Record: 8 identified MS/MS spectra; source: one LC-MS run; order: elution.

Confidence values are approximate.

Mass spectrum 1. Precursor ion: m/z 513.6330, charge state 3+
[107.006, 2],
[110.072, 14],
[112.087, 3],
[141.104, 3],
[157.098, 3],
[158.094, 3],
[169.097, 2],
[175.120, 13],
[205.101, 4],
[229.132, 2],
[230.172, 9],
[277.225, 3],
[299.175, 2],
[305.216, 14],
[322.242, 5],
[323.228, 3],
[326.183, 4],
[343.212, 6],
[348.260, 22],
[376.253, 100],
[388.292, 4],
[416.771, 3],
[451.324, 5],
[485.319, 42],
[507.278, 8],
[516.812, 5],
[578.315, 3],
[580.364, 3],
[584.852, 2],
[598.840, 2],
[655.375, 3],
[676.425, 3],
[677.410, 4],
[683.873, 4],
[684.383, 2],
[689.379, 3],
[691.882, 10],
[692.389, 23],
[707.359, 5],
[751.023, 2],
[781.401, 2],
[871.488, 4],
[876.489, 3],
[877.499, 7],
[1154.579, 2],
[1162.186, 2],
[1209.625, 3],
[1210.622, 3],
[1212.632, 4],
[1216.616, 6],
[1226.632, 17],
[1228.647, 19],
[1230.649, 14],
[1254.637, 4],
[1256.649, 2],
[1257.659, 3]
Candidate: [+304.2071]-SDAEGK[+304.2071]PAR
Probability correct: 0.90
Assigned peaks:
[107.006, 2] "n/a",
[110.072, 14] "n/a",
[112.087, 3] "Imm-R-NH3",
[141.104, 3] "n/a",
[157.098, 3] "n/a",
[158.094, 3] "y1-NH3",
[169.097, 2] "n/a",
[175.120, 13] "y1",
[205.101, 4] "n/a",
[229.132, 2] "y2-NH3",
[230.172, 9] "n/a",
[277.225, 3] "n/a",
[299.175, 2] "n/a",
[305.216, 14] "intact tag",
[322.242, 5] "n/a",
[323.228, 3] "n/a",
[326.183, 4] "y3-NH3",
[343.212, 6] "y3",
[348.260, 22] "n/a",
[376.253, 100] "n/a",
[388.292, 4] "n/a",
[416.771, 3] "y5 2+",
[451.324, 5] "n/a",
[485.319, 42] "n/a",
[507.278, 8] "b2",
[516.812, 5] "y7 2+",
[578.315, 3] "b3",
[580.364, 3] "n/a",
[584.852, 2] "n/a",
[598.840, 2] "b6 2+",
[655.375, 3] "n/a",
[676.425, 3] "n/a",
[677.410, 4] "n/a",
[683.873, 4] "n/a",
[684.383, 2] "n/a",
[689.379, 3] "n/a",
[691.882, 10] "n/a",
[692.389, 23] "n/a",
[707.359, 5] "b4",
[751.023, 2] "n/a",
[781.401, 2] "n/a",
[871.488, 4] "n/a",
[876.489, 3] "n/a",
[877.499, 7] "n/a",
[1154.579, 2] "n/a",
[1162.186, 2] "n/a",
[1209.625, 3] "n/a",
[1210.622, 3] "n/a",
[1212.632, 4] "n/a",
[1216.616, 6] "n/a",
[1226.632, 17] "n/a",
[1228.647, 19] "n/a",
[1230.649, 14] "n/a",
[1254.637, 4] "n/a",
[1256.649, 2] "n/a",
[1257.659, 3] "n/a"

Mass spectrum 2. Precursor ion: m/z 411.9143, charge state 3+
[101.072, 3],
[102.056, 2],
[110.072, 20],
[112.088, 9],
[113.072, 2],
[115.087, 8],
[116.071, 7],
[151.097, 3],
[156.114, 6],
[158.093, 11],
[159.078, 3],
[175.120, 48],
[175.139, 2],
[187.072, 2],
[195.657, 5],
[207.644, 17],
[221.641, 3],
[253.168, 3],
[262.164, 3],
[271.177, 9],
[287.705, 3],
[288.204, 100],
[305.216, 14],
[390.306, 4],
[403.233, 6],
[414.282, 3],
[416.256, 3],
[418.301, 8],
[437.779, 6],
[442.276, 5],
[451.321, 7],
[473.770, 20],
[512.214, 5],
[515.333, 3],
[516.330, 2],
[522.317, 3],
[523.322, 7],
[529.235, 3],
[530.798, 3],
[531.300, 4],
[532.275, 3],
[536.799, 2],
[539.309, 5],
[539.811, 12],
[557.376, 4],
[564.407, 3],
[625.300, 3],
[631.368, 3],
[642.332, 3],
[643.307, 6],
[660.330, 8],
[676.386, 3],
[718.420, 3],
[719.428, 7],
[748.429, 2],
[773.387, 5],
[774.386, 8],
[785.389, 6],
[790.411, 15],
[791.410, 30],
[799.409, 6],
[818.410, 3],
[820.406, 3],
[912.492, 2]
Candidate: [+304.2071]-IRQEDLR
Probability correct: 0.99
Assigned peaks:
[101.072, 3] "Imm-Q",
[102.056, 2] "Imm-E",
[110.072, 20] "n/a",
[112.088, 9] "Imm-R-NH3",
[113.072, 2] "n/a",
[115.087, 8] "n/a",
[116.071, 7] "n/a",
[151.097, 3] "n/a",
[156.114, 6] "n/a",
[158.093, 11] "y1-NH3",
[159.078, 3] "n/a",
[175.120, 48] "y1",
[175.139, 2] "n/a",
[187.072, 2] "n/a",
[195.657, 5] "n/a",
[207.644, 17] "n/a",
[221.641, 3] "n/a",
[253.168, 3] "n/a",
[262.164, 3] "n/a",
[271.177, 9] "y2-NH3",
[287.705, 3] "b2 2+",
[288.204, 100] "y2",
[305.216, 14] "intact tag",
[390.306, 4] "a1",
[403.233, 6] "y3",
[414.282, 3] "n/a",
[416.256, 3] "b4 2+",
[418.301, 8] "b1",
[437.779, 6] "n/a",
[442.276, 5] "n/a",
[451.321, 7] "n/a",
[473.770, 20] "b5 2+",
[512.214, 5] "n/a",
[515.333, 3] "n/a",
[516.330, 2] "n/a",
[522.317, 3] "n/a",
[523.322, 7] "n/a",
[529.235, 3] "n/a",
[530.798, 3] "n/a",
[531.300, 4] "n/a",
[532.275, 3] "y4",
[536.799, 2] "n/a",
[539.309, 5] "n/a",
[539.811, 12] "n/a",
[557.376, 4] "b2-NH3",
[564.407, 3] "n/a",
[625.300, 3] "n/a",
[631.368, 3] "n/a",
[642.332, 3] "n/a",
[643.307, 6] "y5-NH3",
[660.330, 8] "y5",
[676.386, 3] "n/a",
[718.420, 3] "n/a",
[719.428, 7] "n/a",
[748.429, 2] "n/a",
[773.387, 5] "n/a",
[774.386, 8] "n/a",
[785.389, 6] "n/a",
[790.411, 15] "n/a",
[791.410, 30] "n/a",
[799.409, 6] "y6-NH3",
[818.410, 3] "n/a",
[820.406, 3] "n/a",
[912.492, 2] "n/a"

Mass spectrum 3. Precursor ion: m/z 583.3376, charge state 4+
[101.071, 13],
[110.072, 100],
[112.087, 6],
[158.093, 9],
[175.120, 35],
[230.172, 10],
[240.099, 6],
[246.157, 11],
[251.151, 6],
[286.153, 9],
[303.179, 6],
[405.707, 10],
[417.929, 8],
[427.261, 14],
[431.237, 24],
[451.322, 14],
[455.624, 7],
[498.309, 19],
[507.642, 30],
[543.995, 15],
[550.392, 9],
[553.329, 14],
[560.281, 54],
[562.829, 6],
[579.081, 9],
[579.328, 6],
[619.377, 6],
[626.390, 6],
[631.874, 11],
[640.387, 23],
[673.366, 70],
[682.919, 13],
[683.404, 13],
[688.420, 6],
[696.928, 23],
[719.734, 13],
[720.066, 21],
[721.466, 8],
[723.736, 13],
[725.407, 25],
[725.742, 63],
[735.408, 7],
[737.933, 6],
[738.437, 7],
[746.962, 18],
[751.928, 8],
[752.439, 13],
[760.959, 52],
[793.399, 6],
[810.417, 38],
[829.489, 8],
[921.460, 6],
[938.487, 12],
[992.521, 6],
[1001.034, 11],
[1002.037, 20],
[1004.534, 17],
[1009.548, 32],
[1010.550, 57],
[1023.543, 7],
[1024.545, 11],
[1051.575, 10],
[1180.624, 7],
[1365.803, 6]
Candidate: [+304.2071]-RK[+304.2071]QEELQHLEQQR
Probability correct: 0.99
Assigned peaks:
[101.071, 13] "Imm-Q",
[110.072, 100] "Imm-H",
[112.087, 6] "Imm-R-NH3",
[158.093, 9] "y1-NH3",
[175.120, 35] "y1",
[230.172, 10] "n/a",
[240.099, 6] "n/a",
[246.157, 11] "n/a",
[251.151, 6] "int HL",
[286.153, 9] "y2-NH3",
[303.179, 6] "y2",
[405.707, 10] "n/a",
[417.929, 8] "n/a",
[427.261, 14] "b5 3+",
[431.237, 24] "y3",
[451.322, 14] "n/a",
[455.624, 7] "n/a",
[498.309, 19] "n/a",
[507.642, 30] "b7 3+",
[543.995, 15] "n/a",
[550.392, 9] "n/a",
[553.329, 14] "b8 3+",
[560.281, 54] "y4",
[562.829, 6] "n/a",
[579.081, 9] "prec-NH3 4+",
[579.328, 6] "prec-NH3 4+ M+1",
[619.377, 6] "n/a",
[626.390, 6] "n/a",
[631.874, 11] "b5-NH3 2+",
[640.387, 23] "b5 2+",
[673.366, 70] "y5",
[682.919, 13] "n/a",
[683.404, 13] "n/a",
[688.420, 6] "b6-NH3 2+",
[696.928, 23] "b6 2+",
[719.734, 13] "n/a",
[720.066, 21] "n/a",
[721.466, 8] "n/a",
[723.736, 13] "n/a",
[725.407, 25] "n/a",
[725.742, 63] "n/a",
[735.408, 7] "n/a",
[737.933, 6] "n/a",
[738.437, 7] "n/a",
[746.962, 18] "n/a",
[751.928, 8] "n/a",
[752.439, 13] "b7-NH3 2+",
[760.959, 52] "b7 2+",
[793.399, 6] "y6-NH3",
[810.417, 38] "n/a",
[829.489, 8] "b8 2+",
[921.460, 6] "y7-NH3",
[938.487, 12] "y7",
[992.521, 6] "n/a",
[1001.034, 11] "n/a",
[1002.037, 20] "n/a",
[1004.534, 17] "n/a",
[1009.548, 32] "n/a",
[1010.550, 57] "n/a",
[1023.543, 7] "n/a",
[1024.545, 11] "n/a",
[1051.575, 10] "y8",
[1180.624, 7] "n/a",
[1365.803, 6] "n/a"

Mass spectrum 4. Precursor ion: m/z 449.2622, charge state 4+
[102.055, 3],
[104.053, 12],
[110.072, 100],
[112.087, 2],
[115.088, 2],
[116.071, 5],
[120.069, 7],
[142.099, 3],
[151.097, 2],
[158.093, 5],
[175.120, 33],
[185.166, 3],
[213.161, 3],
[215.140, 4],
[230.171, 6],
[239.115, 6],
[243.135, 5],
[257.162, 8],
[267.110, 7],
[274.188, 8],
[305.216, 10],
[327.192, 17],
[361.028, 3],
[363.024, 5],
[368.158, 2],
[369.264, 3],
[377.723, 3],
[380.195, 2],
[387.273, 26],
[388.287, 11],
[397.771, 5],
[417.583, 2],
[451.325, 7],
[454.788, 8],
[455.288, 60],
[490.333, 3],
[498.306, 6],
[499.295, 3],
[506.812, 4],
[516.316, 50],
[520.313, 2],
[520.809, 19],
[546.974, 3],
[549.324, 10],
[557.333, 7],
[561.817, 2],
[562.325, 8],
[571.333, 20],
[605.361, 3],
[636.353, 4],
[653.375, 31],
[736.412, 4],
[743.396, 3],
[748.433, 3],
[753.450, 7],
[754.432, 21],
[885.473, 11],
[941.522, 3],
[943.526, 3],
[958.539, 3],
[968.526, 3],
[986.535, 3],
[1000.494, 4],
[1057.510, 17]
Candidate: [+304.2071]-K[+304.2071]GDMTHELVR
Probability correct: 0.99
Assigned peaks:
[102.055, 3] "Imm-E",
[104.053, 12] "Imm-M",
[110.072, 100] "Imm-H",
[112.087, 2] "Imm-R-NH3",
[115.088, 2] "n/a",
[116.071, 5] "n/a",
[120.069, 7] "n/a",
[142.099, 3] "n/a",
[151.097, 2] "n/a",
[158.093, 5] "y1-NH3",
[175.120, 33] "y1",
[185.166, 3] "int LV-CO",
[213.161, 3] "int LV",
[215.140, 4] "int EL-CO",
[230.171, 6] "n/a",
[239.115, 6] "int TH",
[243.135, 5] "int EL",
[257.162, 8] "y2-NH3",
[267.110, 7] "int HE",
[274.188, 8] "y2",
[305.216, 10] "intact tag",
[327.192, 17] "y5 2+",
[361.028, 3] "n/a",
[363.024, 5] "n/a",
[368.158, 2] "int THE",
[369.264, 3] "b1 2+",
[377.723, 3] "n/a",
[380.195, 2] "int HEL",
[387.273, 26] "y3",
[388.287, 11] "n/a",
[397.771, 5] "b2 2+",
[417.583, 2] "n/a",
[451.325, 7] "n/a",
[454.788, 8] "n/a",
[455.288, 60] "b3 2+",
[490.333, 3] "n/a",
[498.306, 6] "y4-H2O",
[499.295, 3] "n/a",
[506.812, 4] "n/a",
[516.316, 50] "y4",
[520.313, 2] "n/a",
[520.809, 19] "b4 2+",
[546.974, 3] "n/a",
[549.324, 10] "n/a",
[557.333, 7] "n/a",
[561.817, 2] "n/a",
[562.325, 8] "b5-H2O 2+",
[571.333, 20] "b5 2+",
[605.361, 3] "n/a",
[636.353, 4] "y5-NH3",
[653.375, 31] "y5",
[736.412, 4] "y6-H2O",
[743.396, 3] "n/a",
[748.433, 3] "n/a",
[753.450, 7] "n/a",
[754.432, 21] "n/a",
[885.473, 11] "y7",
[941.522, 3] "n/a",
[943.526, 3] "n/a",
[958.539, 3] "n/a",
[968.526, 3] "n/a",
[986.535, 3] "n/a",
[1000.494, 4] "y8",
[1057.510, 17] "y9"

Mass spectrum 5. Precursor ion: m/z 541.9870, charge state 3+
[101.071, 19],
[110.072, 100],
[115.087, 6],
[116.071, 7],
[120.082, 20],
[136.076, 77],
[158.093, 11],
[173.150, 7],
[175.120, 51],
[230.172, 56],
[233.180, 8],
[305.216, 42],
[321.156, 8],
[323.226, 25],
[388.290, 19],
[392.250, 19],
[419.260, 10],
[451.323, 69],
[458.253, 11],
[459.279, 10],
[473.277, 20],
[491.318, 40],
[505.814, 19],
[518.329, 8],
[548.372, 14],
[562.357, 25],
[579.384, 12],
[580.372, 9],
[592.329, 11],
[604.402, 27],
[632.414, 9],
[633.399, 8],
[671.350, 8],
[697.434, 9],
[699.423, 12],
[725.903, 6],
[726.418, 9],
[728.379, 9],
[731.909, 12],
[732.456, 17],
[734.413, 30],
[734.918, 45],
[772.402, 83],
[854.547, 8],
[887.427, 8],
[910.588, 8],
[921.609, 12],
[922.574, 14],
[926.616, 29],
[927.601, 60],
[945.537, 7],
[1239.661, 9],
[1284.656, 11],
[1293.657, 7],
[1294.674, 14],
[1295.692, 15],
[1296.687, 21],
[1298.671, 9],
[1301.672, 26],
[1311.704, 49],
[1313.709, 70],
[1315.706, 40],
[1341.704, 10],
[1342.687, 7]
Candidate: [+304.2071]-K[+304.2071]DTGLYYR
Probability correct: 0.99
Assigned peaks:
[101.071, 19] "n/a",
[110.072, 100] "n/a",
[115.087, 6] "n/a",
[116.071, 7] "n/a",
[120.082, 20] "n/a",
[136.076, 77] "Imm-Y",
[158.093, 11] "y1-NH3",
[173.150, 7] "n/a",
[175.120, 51] "y1",
[230.172, 56] "n/a",
[233.180, 8] "n/a",
[305.216, 42] "intact tag",
[321.156, 8] "y2-NH3",
[323.226, 25] "n/a",
[388.290, 19] "n/a",
[392.250, 19] "n/a",
[419.260, 10] "n/a",
[451.323, 69] "n/a",
[458.253, 11] "n/a",
[459.279, 10] "n/a",
[473.277, 20] "n/a",
[491.318, 40] "n/a",
[505.814, 19] "b4 2+",
[518.329, 8] "n/a",
[548.372, 14] "n/a",
[562.357, 25] "b5 2+",
[579.384, 12] "n/a",
[580.372, 9] "n/a",
[592.329, 11] "n/a",
[604.402, 27] "n/a",
[632.414, 9] "n/a",
[633.399, 8] "n/a",
[671.350, 8] "y5",
[697.434, 9] "n/a",
[699.423, 12] "n/a",
[725.903, 6] "n/a",
[726.418, 9] "n/a",
[728.379, 9] "n/a",
[731.909, 12] "n/a",
[732.456, 17] "n/a",
[734.413, 30] "n/a",
[734.918, 45] "n/a",
[772.402, 83] "y6",
[854.547, 8] "n/a",
[887.427, 8] "y7",
[910.588, 8] "n/a",
[921.609, 12] "n/a",
[922.574, 14] "n/a",
[926.616, 29] "n/a",
[927.601, 60] "n/a",
[945.537, 7] "n/a",
[1239.661, 9] "n/a",
[1284.656, 11] "n/a",
[1293.657, 7] "n/a",
[1294.674, 14] "n/a",
[1295.692, 15] "n/a",
[1296.687, 21] "n/a",
[1298.671, 9] "n/a",
[1301.672, 26] "n/a",
[1311.704, 49] "n/a",
[1313.709, 70] "n/a",
[1315.706, 40] "n/a",
[1341.704, 10] "n/a",
[1342.687, 7] "n/a"

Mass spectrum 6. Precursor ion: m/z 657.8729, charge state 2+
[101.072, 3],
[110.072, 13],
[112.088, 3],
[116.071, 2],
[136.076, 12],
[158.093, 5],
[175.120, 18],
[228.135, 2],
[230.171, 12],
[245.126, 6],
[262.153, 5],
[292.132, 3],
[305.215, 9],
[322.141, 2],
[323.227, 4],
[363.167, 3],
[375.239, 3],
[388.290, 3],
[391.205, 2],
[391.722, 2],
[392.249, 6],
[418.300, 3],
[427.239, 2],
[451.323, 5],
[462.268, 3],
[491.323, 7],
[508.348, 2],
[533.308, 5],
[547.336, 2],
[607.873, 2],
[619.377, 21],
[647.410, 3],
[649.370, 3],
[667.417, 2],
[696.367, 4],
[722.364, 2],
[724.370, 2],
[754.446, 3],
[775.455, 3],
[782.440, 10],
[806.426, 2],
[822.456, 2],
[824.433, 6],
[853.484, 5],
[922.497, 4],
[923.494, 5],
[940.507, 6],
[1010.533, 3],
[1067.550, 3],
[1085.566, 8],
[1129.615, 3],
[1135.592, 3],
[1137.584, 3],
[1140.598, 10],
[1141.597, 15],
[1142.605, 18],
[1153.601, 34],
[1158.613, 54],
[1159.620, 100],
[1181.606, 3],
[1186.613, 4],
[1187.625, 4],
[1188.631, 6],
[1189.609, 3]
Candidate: [+304.2071]-SVQYASLSR
Probability correct: 0.99
Assigned peaks:
[101.072, 3] "Imm-Q",
[110.072, 13] "n/a",
[112.088, 3] "Imm-R-NH3",
[116.071, 2] "n/a",
[136.076, 12] "Imm-Y",
[158.093, 5] "y1-NH3",
[175.120, 18] "y1",
[228.135, 2] "n/a",
[230.171, 12] "n/a",
[245.126, 6] "y2-NH3",
[262.153, 5] "y2",
[292.132, 3] "n/a",
[305.215, 9] "intact tag",
[322.141, 2] "int YAS",
[323.227, 4] "n/a",
[363.167, 3] "int QYA",
[375.239, 3] "y3",
[388.290, 3] "n/a",
[391.205, 2] "n/a",
[391.722, 2] "n/a",
[392.249, 6] "b1",
[418.300, 3] "n/a",
[427.239, 2] "n/a",
[451.323, 5] "n/a",
[462.268, 3] "y4",
[491.323, 7] "b2",
[508.348, 2] "n/a",
[533.308, 5] "y5",
[547.336, 2] "n/a",
[607.873, 2] "n/a",
[619.377, 21] "b3",
[647.410, 3] "n/a",
[649.370, 3] "prec-NH3 2+",
[667.417, 2] "n/a",
[696.367, 4] "y6",
[722.364, 2] "n/a",
[724.370, 2] "n/a",
[754.446, 3] "a4",
[775.455, 3] "n/a",
[782.440, 10] "b4",
[806.426, 2] "y7-H2O",
[822.456, 2] "n/a",
[824.433, 6] "y7",
[853.484, 5] "b5",
[922.497, 4] "b6-H2O",
[923.494, 5] "y8",
[940.507, 6] "b6",
[1010.533, 3] "n/a",
[1067.550, 3] "n/a",
[1085.566, 8] "n/a",
[1129.615, 3] "n/a",
[1135.592, 3] "n/a",
[1137.584, 3] "n/a",
[1140.598, 10] "n/a",
[1141.597, 15] "n/a",
[1142.605, 18] "n/a",
[1153.601, 34] "n/a",
[1158.613, 54] "n/a",
[1159.620, 100] "n/a",
[1181.606, 3] "n/a",
[1186.613, 4] "n/a",
[1187.625, 4] "n/a",
[1188.631, 6] "n/a",
[1189.609, 3] "n/a"

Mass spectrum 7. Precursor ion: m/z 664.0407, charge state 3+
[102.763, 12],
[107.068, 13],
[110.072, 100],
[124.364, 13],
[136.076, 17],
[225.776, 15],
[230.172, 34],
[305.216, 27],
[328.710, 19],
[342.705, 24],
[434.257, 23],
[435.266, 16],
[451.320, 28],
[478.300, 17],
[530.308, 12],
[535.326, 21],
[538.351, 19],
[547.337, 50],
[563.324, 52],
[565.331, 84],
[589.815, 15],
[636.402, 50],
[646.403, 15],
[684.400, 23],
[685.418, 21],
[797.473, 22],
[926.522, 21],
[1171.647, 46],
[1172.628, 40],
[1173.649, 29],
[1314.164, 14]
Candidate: [+304.2071]-ELHLEHNQFSK[+304.2071]
Probability correct: 0.99
Assigned peaks:
[102.763, 12] "n/a",
[107.068, 13] "n/a",
[110.072, 100] "Imm-H",
[124.364, 13] "n/a",
[136.076, 17] "n/a",
[225.776, 15] "n/a",
[230.172, 34] "n/a",
[305.216, 27] "intact tag",
[328.710, 19] "n/a",
[342.705, 24] "b3 2+",
[434.257, 23] "b1",
[435.266, 16] "n/a",
[451.320, 28] "y1",
[478.300, 17] "n/a",
[530.308, 12] "n/a",
[535.326, 21] "n/a",
[538.351, 19] "y2",
[547.337, 50] "b2",
[563.324, 52] "n/a",
[565.331, 84] "n/a",
[589.815, 15] "n/a",
[636.402, 50] "n/a",
[646.403, 15] "n/a",
[684.400, 23] "b3",
[685.418, 21] "y3",
[797.473, 22] "b4",
[926.522, 21] "b5",
[1171.647, 46] "n/a",
[1172.628, 40] "n/a",
[1173.649, 29] "n/a",
[1314.164, 14] "n/a"

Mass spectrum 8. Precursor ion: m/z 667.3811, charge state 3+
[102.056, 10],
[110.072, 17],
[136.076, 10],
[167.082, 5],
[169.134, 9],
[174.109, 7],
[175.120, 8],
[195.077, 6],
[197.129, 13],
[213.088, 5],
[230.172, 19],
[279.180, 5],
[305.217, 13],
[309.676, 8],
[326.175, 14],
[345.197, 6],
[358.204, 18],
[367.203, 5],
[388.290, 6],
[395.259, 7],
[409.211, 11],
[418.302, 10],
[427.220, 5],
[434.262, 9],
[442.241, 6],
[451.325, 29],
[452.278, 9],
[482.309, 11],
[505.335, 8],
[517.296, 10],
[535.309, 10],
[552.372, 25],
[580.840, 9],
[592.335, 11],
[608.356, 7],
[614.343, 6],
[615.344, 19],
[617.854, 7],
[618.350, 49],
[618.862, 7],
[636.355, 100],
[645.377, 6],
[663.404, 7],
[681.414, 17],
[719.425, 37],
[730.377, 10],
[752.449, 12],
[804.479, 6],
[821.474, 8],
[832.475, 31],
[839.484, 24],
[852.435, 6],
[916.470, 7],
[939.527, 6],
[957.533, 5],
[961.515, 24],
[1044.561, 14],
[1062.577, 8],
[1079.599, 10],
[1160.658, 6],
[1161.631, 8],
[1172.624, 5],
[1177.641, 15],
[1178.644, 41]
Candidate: [+304.2071]-ETTPVETVSAETK[+304.2071]
Probability correct: 0.90
Assigned peaks:
[102.056, 10] "Imm-E",
[110.072, 17] "n/a",
[136.076, 10] "n/a",
[167.082, 5] "n/a",
[169.134, 9] "int PV-CO",
[174.109, 7] "n/a",
[175.120, 8] "n/a",
[195.077, 6] "n/a",
[197.129, 13] "int PV",
[213.088, 5] "n/a",
[230.172, 19] "n/a",
[279.180, 5] "n/a",
[305.217, 13] "intact tag",
[309.676, 8] "n/a",
[326.175, 14] "int PVE",
[345.197, 6] "n/a",
[358.204, 18] "n/a",
[367.203, 5] "n/a",
[388.290, 6] "n/a",
[395.259, 7] "n/a",
[409.211, 11] "n/a",
[418.302, 10] "n/a",
[427.220, 5] "int TPVE",
[434.262, 9] "b1",
[442.241, 6] "n/a",
[451.325, 29] "y1",
[452.278, 9] "n/a",
[482.309, 11] "n/a",
[505.335, 8] "n/a",
[517.296, 10] "b2-H2O",
[535.309, 10] "b2",
[552.372, 25] "y2",
[580.840, 9] "n/a",
[592.335, 11] "n/a",
[608.356, 7] "a3",
[614.343, 6] "n/a",
[615.344, 19] "n/a",
[617.854, 7] "n/a",
[618.350, 49] "b3-H2O",
[618.862, 7] "n/a",
[636.355, 100] "b3",
[645.377, 6] "n/a",
[663.404, 7] "y3-H2O",
[681.414, 17] "y3",
[719.425, 37] "n/a",
[730.377, 10] "n/a",
[752.449, 12] "y4",
[804.479, 6] "a5",
[821.474, 8] "y5-H2O",
[832.475, 31] "b5",
[839.484, 24] "y5",
[852.435, 6] "n/a",
[916.470, 7] "n/a",
[939.527, 6] "n/a",
[957.533, 5] "n/a",
[961.515, 24] "b6",
[1044.561, 14] "b7-H2O",
[1062.577, 8] "b7",
[1079.599, 10] "n/a",
[1160.658, 6] "n/a",
[1161.631, 8] "b8",
[1172.624, 5] "n/a",
[1177.641, 15] "n/a",
[1178.644, 41] "n/a"

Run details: In terms of species, the sample is from Mus musculus. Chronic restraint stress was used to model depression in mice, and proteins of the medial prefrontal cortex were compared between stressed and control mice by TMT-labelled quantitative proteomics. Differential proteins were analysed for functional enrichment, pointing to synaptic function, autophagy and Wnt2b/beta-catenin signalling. Sample details: material: medial prefrontal cortex. The protease here was trypsin. Mass spectrometer used: Orbitrap Fusion Lumos.